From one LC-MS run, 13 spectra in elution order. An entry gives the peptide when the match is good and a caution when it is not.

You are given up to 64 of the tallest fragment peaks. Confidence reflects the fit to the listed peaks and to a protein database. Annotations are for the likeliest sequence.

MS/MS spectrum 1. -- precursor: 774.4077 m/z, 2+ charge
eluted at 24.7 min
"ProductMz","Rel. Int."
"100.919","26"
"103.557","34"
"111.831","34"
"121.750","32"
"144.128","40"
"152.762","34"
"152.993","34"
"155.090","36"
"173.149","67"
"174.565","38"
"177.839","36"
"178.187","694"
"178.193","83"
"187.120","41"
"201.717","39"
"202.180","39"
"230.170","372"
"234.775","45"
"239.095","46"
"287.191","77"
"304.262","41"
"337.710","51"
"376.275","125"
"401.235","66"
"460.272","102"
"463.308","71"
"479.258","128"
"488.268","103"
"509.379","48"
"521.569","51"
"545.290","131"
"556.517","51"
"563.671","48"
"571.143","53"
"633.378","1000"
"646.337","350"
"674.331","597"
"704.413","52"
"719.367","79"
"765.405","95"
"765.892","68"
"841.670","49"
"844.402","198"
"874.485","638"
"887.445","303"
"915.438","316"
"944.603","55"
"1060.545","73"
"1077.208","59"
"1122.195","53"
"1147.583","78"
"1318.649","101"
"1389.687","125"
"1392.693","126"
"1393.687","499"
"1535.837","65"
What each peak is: {"230.17": "intact tag", "287.19": "b1+", "376.28": "y1+", "401.24": "b2+", "460.27": "a3+", "463.31": "y2+", "488.27": "b3+", "545.29": "b4+", "633.38": "y4+", "646.34": "a5+", "674.33": "b5+", "704.41": "y5+", "765.41": "precursor-H2O++", "765.89": "precursor-NH3++", "844.40": "b7+", "874.49": "y7+", "887.45": "a8+", "915.44": "b8+", "1060.55": "y9+", "1147.58": "y10+"}
Candidate: (tmt)-GNSGEP(ox)GAP(ox)GSK(tmt)
Estimated probability: 0.75

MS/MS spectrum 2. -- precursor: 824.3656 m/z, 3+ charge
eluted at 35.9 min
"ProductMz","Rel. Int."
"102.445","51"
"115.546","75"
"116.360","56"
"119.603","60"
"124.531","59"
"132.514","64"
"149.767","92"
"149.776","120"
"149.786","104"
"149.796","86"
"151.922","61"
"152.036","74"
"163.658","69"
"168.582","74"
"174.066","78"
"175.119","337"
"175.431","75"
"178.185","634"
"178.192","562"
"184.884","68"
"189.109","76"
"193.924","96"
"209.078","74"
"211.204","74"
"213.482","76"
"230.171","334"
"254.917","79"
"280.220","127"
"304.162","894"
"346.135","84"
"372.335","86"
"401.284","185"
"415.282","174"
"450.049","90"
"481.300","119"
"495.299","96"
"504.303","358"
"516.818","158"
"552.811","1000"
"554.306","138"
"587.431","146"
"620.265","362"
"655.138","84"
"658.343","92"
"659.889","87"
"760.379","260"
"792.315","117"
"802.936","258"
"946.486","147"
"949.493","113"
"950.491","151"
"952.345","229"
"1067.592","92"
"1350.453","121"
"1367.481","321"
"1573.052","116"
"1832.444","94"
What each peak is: {"175.12": "y1+", "230.17": "intact tag", "304.16": "y2+", "415.28": "b3++", "495.30": "b4++", "552.81": "b5++", "587.43": "b1+", "620.27": "y5+", "760.38": "b9++", "792.32": "y7+", "952.35": "y8+", "1350.45": "y12-NH3+", "1367.48": "y12+"}
Candidate: (tmt)-K(tmt)LEC(cam)N(deam)GENDC(cam)GDNSDER
Estimated probability: 0.90
Modifications: a TMT 6/10/11-plex tag on the N-terminus, a TMT 6/10/11-plex tag on K1, carbamidomethylation on C4, deamidation on N5 and carbamidomethylation on C10; Monoisotopic mass: 2470.0742 Da; Error: +0.3 ppm; Explained intensity: 44%; Taxon: Homo sapiens

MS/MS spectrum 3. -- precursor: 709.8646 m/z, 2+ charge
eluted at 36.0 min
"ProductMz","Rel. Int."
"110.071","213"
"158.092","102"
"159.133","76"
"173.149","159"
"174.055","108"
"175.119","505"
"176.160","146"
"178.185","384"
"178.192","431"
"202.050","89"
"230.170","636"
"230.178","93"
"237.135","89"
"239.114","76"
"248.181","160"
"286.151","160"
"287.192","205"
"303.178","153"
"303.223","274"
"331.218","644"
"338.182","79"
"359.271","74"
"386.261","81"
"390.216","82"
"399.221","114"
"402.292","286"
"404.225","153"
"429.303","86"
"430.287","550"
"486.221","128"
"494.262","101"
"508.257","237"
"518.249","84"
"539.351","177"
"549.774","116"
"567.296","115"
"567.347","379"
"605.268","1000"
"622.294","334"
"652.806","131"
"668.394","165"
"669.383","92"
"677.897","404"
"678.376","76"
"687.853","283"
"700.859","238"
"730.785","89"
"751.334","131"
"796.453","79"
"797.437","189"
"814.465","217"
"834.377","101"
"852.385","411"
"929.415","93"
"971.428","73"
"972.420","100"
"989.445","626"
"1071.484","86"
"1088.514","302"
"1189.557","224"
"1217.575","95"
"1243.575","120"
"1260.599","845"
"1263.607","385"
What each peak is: {"110.07": "imm. H", "158.09": "y1-NH3+", "175.12": "y1+", "230.17": "intact tag", "237.14": "VH internal", "239.11": "HT internal", "286.15": "y2-NH3+", "303.18": "y2+", "303.22": "a1+", "331.22": "b1+", "338.18": "VHT internal", "390.22": "b5-H2O++", "399.22": "b5++", "402.29": "a2+", "404.23": "y3+", "430.29": "b2+", "486.22": "y7-H2O++", "508.26": "b6++", "539.35": "a3+", "549.77": "b7-H2O++", "567.35": "b3+", "605.27": "y4-NH3+", "622.29": "y4+", "668.39": "b4+", "700.86": "precursor-H2O++", "751.33": "y5+", "797.44": "b5+", "834.38": "y6-H2O+", "852.39": "y6+", "971.43": "y7-H2O+", "972.42": "y7-NH3+", "989.45": "y7+", "1071.48": "y8-NH3+", "1088.51": "y8+"}
Candidate: (tmt)-TVHTEW(diox)TQR
Estimated probability: 0.90
Modifications: a TMT 6/10/11-plex tag on the N-terminus and dioxidation on W6; Monoisotopic mass: 1417.7153 Da; Error: -0.4 ppm; Explained intensity: 62%; Taxon: Homo sapiens

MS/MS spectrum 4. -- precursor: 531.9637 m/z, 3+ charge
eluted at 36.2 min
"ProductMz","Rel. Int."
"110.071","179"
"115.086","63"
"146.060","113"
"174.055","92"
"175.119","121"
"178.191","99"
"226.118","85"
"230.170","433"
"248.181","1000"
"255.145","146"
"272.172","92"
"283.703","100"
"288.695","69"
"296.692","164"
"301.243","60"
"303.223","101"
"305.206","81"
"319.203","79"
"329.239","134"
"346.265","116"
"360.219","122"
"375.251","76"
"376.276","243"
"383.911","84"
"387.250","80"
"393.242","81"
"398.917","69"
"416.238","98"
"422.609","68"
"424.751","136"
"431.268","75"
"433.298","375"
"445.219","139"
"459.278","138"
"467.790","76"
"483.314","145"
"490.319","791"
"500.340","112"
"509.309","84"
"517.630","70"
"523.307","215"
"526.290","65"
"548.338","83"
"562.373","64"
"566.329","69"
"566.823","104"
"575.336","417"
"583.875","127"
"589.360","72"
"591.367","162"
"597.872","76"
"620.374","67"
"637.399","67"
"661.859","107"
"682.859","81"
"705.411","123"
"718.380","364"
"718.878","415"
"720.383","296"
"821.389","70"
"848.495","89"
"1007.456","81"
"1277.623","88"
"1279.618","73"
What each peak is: {"175.12": "y1+", "230.17": "intact tag", "255.15": "y2-NH3+", "272.17": "y2+", "387.25": "b3++", "445.22": "y3-NH3+", "459.28": "b5++", "523.31": "b6++", "526.29": "precursor-NH3+++", "566.82": "b7++", "661.86": "b8++", "821.39": "y7+", "1007.46": "y9+"}
Candidate: (tmt)-K(tmt)GESGQSW(kyn)PR
Estimated probability: 0.40

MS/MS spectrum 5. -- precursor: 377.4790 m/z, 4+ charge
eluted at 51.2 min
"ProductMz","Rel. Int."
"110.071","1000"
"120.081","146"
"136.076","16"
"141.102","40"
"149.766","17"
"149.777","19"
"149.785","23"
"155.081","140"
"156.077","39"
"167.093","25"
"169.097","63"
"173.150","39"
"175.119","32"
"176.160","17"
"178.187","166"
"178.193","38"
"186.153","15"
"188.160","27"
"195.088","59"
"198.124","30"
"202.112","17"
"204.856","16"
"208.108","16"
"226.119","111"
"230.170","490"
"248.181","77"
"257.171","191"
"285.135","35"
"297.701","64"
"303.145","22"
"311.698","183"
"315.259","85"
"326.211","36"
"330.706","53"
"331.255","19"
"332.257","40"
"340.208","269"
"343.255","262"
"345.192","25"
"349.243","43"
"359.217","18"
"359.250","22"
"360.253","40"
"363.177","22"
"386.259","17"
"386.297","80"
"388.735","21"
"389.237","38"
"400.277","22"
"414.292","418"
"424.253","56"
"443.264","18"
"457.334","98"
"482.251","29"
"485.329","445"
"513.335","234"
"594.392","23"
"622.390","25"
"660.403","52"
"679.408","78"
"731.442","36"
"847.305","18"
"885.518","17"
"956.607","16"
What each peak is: {"110.07": "imm. H", "120.08": "imm. F", "141.10": "PA-CO internal", "155.08": "GP internal", "167.09": "HG-CO internal", "169.10": "PA internal", "195.09": "HG internal", "226.12": "GPA internal", "230.17": "intact tag", "257.17": "y2++", "285.14": "FH internal", "311.70": "b4++", "315.26": "a1+", "330.71": "y3++", "340.21": "b5++", "343.26": "b1+", "359.25": "y1-NH3+", "363.18": "AHGP internal", "386.30": "a2+", "388.74": "b6++", "414.29": "b2+", "424.25": "b7++", "443.26": "y6++", "457.33": "a3+", "485.33": "b3+", "513.34": "y2+", "594.39": "a4+", "622.39": "b4+", "660.40": "y3+", "679.41": "b5+", "731.44": "y4+", "885.52": "y6+"}
Candidate: (tmt)-LAAHGPAFHK(tmt)
Estimated probability: 0.99
Modifications: a TMT 6/10/11-plex tag on the N-terminus and a TMT 6/10/11-plex tag on K10; Monoisotopic mass: 1505.8873 Da; Error: -0.2 ppm; Explained intensity: 82%; Taxon: Homo sapiens

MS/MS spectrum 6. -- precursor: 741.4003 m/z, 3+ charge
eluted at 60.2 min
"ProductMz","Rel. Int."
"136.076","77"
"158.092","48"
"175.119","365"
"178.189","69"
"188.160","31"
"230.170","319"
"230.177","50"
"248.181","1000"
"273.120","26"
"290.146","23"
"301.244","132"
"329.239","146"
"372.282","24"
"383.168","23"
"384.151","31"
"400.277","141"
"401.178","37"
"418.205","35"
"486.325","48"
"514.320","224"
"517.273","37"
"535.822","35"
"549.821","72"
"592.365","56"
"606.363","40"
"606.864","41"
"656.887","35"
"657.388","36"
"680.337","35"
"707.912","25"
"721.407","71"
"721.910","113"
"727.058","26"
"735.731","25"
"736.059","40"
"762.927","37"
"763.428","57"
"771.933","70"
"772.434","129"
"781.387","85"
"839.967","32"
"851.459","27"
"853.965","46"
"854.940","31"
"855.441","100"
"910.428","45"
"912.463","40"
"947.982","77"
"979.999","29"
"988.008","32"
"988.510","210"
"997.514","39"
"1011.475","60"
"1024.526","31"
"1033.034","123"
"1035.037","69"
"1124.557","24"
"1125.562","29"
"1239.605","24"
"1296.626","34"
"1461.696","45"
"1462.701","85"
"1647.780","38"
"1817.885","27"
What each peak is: {"136.08": "imm. Y", "158.09": "y1-NH3+", "175.12": "y1+", "230.17": "intact tag", "273.12": "y2-NH3+", "290.15": "y2+", "401.18": "y3-NH3+", "418.21": "y3+", "517.27": "y4+", "680.34": "y5+", "781.39": "y6+", "910.43": "y7+", "1011.48": "y8+", "1124.56": "y9+", "1125.56": "y9+ isotope", "1461.70": "y13-H2O+", "1462.70": "y13-H2O+ isotope"}
Candidate: (tmt)-ARVANPSGNLTETYVQDR as its M+2 isotope
Estimated probability: 0.85
Modifications: a TMT 6/10/11-plex tag on the N-terminus; Monoisotopic mass: 2219.1497 Da; Explained intensity: 26%; Taxon: Homo sapiens

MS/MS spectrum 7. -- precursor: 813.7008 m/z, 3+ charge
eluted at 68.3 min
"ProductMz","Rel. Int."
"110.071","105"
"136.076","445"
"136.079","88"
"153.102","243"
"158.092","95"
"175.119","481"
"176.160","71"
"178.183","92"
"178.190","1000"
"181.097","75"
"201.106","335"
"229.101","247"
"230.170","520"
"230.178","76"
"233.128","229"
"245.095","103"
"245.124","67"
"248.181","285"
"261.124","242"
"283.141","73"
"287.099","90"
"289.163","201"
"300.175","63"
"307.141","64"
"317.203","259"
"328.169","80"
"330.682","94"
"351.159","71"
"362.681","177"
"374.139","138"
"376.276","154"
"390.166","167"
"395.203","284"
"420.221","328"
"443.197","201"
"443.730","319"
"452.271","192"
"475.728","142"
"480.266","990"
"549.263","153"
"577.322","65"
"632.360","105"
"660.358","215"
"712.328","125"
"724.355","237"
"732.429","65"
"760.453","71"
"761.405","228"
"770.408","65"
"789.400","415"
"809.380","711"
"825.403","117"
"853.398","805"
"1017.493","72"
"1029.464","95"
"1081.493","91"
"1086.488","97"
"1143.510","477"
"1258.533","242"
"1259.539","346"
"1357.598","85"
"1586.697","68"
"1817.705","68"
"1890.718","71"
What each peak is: {"136.08": "imm. Y", "158.09": "y1-NH3+", "175.12": "y1+", "201.11": "PM-CO internal", "229.10": "PM internal", "230.17": "intact tag", "233.13": "YP-CO internal", "245.10": "PM(ox) internal", "245.12": "y2-NH3+", "261.12": "YP internal", "287.10": "N(deam)GGG internal", "317.20": "b1+", "328.17": "PMV internal", "374.14": "PM(ox)E internal", "390.17": "PYE internal", "420.22": "y4+", "443.20": "PMVN(deam) internal", "452.27": "a2+", "480.27": "b2+", "549.26": "y5+", "577.32": "b3+", "660.36": "b4-CH4SO+", "712.33": "y6+", "724.36": "b4+", "789.40": "b5-CH4SO+", "809.38": "y7+", "825.40": "a5+", "853.40": "b5+", "1017.49": "b7-CH4SO+", "1029.46": "y9+", "1081.49": "b7+", "1086.49": "y10+", "1143.51": "y11+", "1258.53": "y12+", "1259.54": "y12+ isotope", "1357.60": "y13+"}
Candidate: (tmt)-SYPM(ox)EPMVN(deam)GGGYPYESASR as its M+1 isotope
Estimated probability: 0.90
Modifications: a TMT 6/10/11-plex tag on the N-terminus, oxidation on M4 and deamidation on N9; Monoisotopic mass: 2437.0769 Da; Explained intensity: 68%; Taxon: Homo sapiens

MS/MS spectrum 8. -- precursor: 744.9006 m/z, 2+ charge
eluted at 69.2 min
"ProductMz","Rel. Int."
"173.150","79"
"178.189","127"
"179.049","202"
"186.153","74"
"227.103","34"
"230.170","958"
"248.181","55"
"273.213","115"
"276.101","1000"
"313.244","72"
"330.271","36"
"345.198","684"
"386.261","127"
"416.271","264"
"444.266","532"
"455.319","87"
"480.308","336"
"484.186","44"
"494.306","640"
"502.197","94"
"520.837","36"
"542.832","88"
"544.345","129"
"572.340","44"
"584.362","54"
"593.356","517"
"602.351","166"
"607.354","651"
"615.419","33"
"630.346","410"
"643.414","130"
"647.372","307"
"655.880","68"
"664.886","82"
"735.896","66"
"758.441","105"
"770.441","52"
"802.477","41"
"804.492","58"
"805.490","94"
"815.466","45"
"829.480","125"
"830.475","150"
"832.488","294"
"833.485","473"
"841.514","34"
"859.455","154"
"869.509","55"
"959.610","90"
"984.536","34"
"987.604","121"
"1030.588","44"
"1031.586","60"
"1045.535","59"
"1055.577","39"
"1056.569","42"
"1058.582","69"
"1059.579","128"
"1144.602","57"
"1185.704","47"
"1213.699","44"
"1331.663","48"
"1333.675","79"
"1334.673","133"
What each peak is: {"179.05": "y1+", "227.10": "PE internal", "230.17": "intact tag", "276.10": "y2+", "345.20": "b1+", "416.27": "a2+", "444.27": "b2+", "455.32": "K(tmt)P internal", "484.19": "y4-H2O+", "494.31": "b4++", "502.20": "y4+", "542.83": "b5++", "544.35": "WK(tmt) internal", "584.36": "K(tmt)PE internal", "602.35": "a3+", "607.35": "b6++", "630.35": "b3+", "643.41": "VWK(tmt) internal", "647.37": "b7-NH3++", "655.88": "b7++", "735.90": "precursor-H2O++", "770.44": "WK(tmt)PE internal", "859.46": "y5+", "959.61": "a4+", "987.60": "b4+", "1045.54": "y6+", "1144.60": "y7+", "1185.70": "a6+", "1213.70": "b6+"}
Candidate: (tmt)-DVWK(tmt)PEPC(cam)
Estimated probability: 0.99
Modifications: a TMT 6/10/11-plex tag on the N-terminus, a TMT 6/10/11-plex tag on K4 and carbamidomethylation on C8; Monoisotopic mass: 1487.7848 Da; Error: +1.2 ppm; Explained intensity: 65%

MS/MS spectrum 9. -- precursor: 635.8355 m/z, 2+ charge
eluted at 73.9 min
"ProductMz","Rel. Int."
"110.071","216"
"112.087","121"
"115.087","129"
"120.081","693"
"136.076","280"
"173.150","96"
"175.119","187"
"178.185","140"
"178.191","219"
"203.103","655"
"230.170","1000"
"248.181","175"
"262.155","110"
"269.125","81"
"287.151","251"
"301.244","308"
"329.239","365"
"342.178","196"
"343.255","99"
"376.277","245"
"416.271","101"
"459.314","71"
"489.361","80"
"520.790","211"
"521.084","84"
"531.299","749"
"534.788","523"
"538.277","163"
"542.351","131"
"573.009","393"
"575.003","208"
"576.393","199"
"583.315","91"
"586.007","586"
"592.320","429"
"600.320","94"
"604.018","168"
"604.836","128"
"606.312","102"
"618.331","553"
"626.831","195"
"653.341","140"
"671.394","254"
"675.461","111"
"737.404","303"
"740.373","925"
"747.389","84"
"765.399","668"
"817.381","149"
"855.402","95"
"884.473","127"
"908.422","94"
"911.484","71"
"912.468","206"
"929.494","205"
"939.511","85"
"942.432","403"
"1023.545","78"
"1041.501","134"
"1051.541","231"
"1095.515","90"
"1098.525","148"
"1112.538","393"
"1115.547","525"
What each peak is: {"112.09": "imm. R-NH3", "120.08": "imm. F", "203.10": "y2+", "230.17": "intact tag", "301.24": "a1+", "329.24": "b1+", "342.18": "y3-NH3+", "416.27": "b2+", "531.30": "b3+", "534.79": "b7++", "538.28": "SFFR internal", "583.32": "b8++", "600.32": "b4-H2O+", "618.33": "b4+", "626.83": "precursor-H2O++", "653.34": "y5+", "737.40": "a5+", "740.37": "y6+", "747.39": "b5-H2O+", "765.40": "b5+", "855.40": "y7+", "884.47": "a6+", "912.47": "b6+", "942.43": "y8+", "1051.54": "b7-NH3+"}
Candidate: (tmt)-VSDSFFRPS
Estimated probability: 0.99
Modifications: a TMT 6/10/11-plex tag on the N-terminus; Monoisotopic mass: 1269.6556 Da; Error: +0.6 ppm; Explained intensity: 55%; Taxon: Homo sapiens

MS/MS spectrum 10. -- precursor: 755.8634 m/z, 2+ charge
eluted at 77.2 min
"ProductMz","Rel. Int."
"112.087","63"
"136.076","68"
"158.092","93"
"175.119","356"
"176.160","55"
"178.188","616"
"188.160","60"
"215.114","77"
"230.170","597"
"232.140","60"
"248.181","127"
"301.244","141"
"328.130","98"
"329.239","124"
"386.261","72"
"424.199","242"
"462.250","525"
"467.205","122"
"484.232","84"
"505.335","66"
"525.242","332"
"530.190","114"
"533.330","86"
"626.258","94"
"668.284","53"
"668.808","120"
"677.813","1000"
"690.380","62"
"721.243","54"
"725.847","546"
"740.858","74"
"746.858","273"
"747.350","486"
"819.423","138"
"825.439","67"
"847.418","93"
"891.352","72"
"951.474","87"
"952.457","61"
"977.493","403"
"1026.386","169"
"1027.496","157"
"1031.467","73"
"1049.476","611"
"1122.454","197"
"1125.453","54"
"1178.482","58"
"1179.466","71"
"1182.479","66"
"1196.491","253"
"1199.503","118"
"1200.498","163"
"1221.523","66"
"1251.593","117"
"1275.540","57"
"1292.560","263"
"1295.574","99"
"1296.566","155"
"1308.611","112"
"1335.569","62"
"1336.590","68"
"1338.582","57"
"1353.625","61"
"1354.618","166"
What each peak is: {"112.09": "imm. R-NH3", "136.08": "imm. Y", "158.09": "y1-NH3+", "175.12": "y1+", "215.11": "y2-NH3+", "230.17": "intact tag", "232.14": "y2+", "301.24": "a1+", "329.24": "b1+", "386.26": "b2+", "462.25": "y4+", "505.34": "a3+", "533.33": "b3+", "746.86": "precursor-H2O++", "747.35": "precursor-NH3++", "819.42": "a5+", "847.42": "b5+", "1031.47": "b7-H2O+", "1049.48": "b7+", "1125.45": "y9+", "1182.48": "y10+"}
Candidate: (tmt)-VGFYESDVMGR plus a sodium ion in place of a proton (+21.982 Da), site not determined
Estimated probability: 0.90
Taxon: Homo sapiens

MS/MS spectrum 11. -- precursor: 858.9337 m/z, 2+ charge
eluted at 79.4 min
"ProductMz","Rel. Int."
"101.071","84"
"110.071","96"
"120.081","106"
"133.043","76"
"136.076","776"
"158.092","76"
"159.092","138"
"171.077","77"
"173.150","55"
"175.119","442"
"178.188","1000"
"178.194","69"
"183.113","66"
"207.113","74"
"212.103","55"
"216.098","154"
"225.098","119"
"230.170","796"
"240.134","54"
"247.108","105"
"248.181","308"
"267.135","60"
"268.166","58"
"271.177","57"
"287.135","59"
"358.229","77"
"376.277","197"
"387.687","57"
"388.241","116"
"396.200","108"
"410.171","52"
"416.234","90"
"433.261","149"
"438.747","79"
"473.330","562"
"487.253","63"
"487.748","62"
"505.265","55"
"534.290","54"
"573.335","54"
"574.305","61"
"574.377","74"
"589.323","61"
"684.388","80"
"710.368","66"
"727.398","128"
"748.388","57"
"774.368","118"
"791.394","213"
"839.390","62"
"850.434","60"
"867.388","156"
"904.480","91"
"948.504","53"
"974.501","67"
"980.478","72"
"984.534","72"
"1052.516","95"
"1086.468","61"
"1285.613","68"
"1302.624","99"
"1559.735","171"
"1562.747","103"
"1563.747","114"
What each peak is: {"101.07": "imm. Q", "133.04": "imm. C(cam)", "136.08": "imm. Y", "158.09": "y1-NH3+", "159.09": "imm. W", "175.12": "y1+", "230.17": "intact tag", "271.18": "y2-NH3+", "388.24": "a2+", "416.23": "b2+", "839.39": "a5+", "850.43": "precursor-NH3++", "867.39": "b5+", "980.48": "b6+"}
Candidate: (tmt)-GEW(kyn)TC(cam)IAYSQLR
Estimated probability: 0.40

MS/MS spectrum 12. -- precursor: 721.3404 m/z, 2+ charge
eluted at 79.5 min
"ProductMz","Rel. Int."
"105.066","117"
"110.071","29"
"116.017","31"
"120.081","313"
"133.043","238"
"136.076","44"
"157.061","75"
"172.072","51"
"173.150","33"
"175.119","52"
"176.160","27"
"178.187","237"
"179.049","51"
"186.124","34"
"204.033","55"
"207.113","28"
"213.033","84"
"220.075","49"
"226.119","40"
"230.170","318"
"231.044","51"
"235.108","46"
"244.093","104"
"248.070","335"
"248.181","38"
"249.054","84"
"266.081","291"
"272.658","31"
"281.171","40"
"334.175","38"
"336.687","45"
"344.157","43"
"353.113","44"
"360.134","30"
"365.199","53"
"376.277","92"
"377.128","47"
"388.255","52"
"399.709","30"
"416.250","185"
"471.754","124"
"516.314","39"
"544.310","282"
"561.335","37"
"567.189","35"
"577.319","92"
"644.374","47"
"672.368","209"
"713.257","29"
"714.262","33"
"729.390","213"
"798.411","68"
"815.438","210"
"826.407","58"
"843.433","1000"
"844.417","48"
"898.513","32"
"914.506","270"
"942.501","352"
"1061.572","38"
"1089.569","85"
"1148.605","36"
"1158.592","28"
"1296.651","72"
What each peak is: {"120.08": "imm. F", "133.04": "imm. C(cam)", "172.07": "GN internal", "207.11": "FS-CO internal", "230.17": "intact tag", "235.11": "FS internal", "248.07": "y2-H2O+", "266.08": "y2+", "334.18": "VFS internal", "353.11": "y3+", "388.26": "a1+", "416.25": "b1+", "516.31": "a2+", "544.31": "b2+", "644.37": "a3+", "672.37": "b3+", "729.39": "b4+", "815.44": "a5+", "826.41": "b5-NH3+", "843.43": "b5+", "914.51": "a6+", "942.50": "b6+", "1061.57": "a7+", "1089.57": "b7+", "1158.59": "b8-H2O+"}
Candidate: (tmt)-WQQGNVFSC(cam)S
Estimated probability: 0.99
Modifications: a TMT 6/10/11-plex tag on the N-terminus and carbamidomethylation on C9; Monoisotopic mass: 1440.6659 Da; Error: +0.2 ppm; Explained intensity: 68%

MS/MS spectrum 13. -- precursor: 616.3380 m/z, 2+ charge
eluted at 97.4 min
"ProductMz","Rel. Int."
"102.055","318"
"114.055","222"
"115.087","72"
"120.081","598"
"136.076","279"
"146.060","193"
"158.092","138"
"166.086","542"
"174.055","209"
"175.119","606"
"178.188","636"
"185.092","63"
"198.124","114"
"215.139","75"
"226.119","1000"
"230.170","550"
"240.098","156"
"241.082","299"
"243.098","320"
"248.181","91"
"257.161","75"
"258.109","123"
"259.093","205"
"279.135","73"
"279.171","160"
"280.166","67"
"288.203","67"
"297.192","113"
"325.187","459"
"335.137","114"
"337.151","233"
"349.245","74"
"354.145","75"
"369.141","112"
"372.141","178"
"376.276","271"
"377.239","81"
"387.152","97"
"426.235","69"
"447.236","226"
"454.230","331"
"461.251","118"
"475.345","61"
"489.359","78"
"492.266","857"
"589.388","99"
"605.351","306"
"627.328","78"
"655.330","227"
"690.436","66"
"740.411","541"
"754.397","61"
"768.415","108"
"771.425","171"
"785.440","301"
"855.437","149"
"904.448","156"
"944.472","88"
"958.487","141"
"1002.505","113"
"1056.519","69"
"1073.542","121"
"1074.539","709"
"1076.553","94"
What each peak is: {"120.08": "imm. F", "136.08": "imm. Y", "158.09": "y1-NH3+", "175.12": "y1+", "230.17": "intact tag", "288.20": "y2+", "349.25": "a1+", "377.24": "b1+", "461.25": "y3-NH3+", "492.27": "b2+", "655.33": "b3+", "740.41": "y5+", "754.40": "b4+", "855.44": "y6+", "944.47": "b5+"}
Candidate: (tmt)-FDYVW(kyn)LR
Estimated probability: 0.90
Modifications: a TMT 6/10/11-plex tag on the N-terminus and oxidation to kynurenine on W5; Monoisotopic mass: 1230.6600 Da; Error: +1.2 ppm; Explained intensity: 31%; Taxon: Homo sapiens

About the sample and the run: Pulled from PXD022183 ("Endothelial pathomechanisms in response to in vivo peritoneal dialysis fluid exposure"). The material is from Homo sapiens. Protease: trypsin. Recorded with HCD fragmentation (instrument: Q Exactive).